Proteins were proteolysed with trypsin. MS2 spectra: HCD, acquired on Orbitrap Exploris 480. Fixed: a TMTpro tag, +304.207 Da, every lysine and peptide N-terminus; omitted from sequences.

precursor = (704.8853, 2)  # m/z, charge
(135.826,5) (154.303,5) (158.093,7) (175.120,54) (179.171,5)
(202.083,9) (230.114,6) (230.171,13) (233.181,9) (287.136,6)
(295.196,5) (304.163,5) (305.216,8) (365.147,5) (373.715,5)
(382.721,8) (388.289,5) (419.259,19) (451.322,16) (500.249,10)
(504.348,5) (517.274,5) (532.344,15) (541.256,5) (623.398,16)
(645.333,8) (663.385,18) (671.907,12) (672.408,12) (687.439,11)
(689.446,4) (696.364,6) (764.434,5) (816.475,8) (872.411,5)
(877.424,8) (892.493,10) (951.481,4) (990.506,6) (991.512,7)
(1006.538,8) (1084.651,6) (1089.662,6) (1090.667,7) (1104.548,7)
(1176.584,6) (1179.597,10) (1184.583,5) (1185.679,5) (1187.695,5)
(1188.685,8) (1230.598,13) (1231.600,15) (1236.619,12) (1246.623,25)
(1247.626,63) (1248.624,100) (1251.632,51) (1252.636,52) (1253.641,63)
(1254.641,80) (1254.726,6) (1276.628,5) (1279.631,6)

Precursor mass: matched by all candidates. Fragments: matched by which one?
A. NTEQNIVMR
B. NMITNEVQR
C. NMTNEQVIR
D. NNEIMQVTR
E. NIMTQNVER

E
Matched b and y ions by option: 3 for A, 6 for B, 3 for C, 3 for D and 12 for E.

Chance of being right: 0.99
Matched peaks: y1 (175.120), y2 (304.163), y4 (517.274), y5 (645.333), y7 (877.424), y8 (990.506), b1 (419.259), b2 (532.344), b3 (663.385), b4 (764.434), b5 (892.493), b6 (1006.538), y1-17 (158.093), y2-17 (287.136), y4-17 (500.249), a2 (504.348), parent-17^2 (696.364), whole tag (305.216), y8 isotope (991.512)